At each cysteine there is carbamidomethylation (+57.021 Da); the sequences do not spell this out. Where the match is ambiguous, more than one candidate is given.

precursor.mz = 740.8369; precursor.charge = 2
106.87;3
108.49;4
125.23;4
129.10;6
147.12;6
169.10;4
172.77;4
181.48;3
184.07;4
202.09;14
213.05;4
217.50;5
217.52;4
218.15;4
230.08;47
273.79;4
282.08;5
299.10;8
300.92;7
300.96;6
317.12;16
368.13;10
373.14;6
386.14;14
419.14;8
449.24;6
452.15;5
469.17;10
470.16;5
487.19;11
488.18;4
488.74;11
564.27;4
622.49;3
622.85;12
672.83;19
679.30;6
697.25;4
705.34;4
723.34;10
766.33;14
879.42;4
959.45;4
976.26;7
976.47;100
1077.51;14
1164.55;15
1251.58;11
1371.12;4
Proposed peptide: NDSSTPLSDDNSTK
How sure: confident, 99%
Chemical formula: C57H93N17O29 | Monoisotopic mass: 1479.6325 Da | Mass error: +18.0 ppm | Intensity explained: 66% | Protein: Serine protease (CNY62_05420, A0A1D2LMJ5) | Observed mass: 1479.659 Da | Residues whose order the peaks leave open: N1-D2, N11-T13
Assigned peaks: 147.12: y(1), 449.24: y(4), 564.27: y(5), 679.30: y(6), 766.33: y(7), 879.42: y(8), 976.47: y(9), 488.74: y(9)++, 1077.51: y(10), 1164.55: y(11), 1251.58: y(12), 230.08: b(2), 317.12: b(3), 129.10: y(1)-H2O, 959.45: y(9)-NH3, 213.05: b(2)-NH3, 299.10: b(3)-H2O, 386.14: b(4)-H2O, 487.19: b(5)-H2O, 488.18: b(5)-NH3, 202.09: a(2)

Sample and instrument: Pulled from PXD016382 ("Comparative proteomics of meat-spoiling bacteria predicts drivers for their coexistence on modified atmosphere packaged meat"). Recorded for this sample: material: bacterial cells; medium: meat simulation medium; time: exponential growth phase. Proteolysis was carried out with trypsin. Spectra were recorded on Q Exactive HF-X using HCD fragmentation.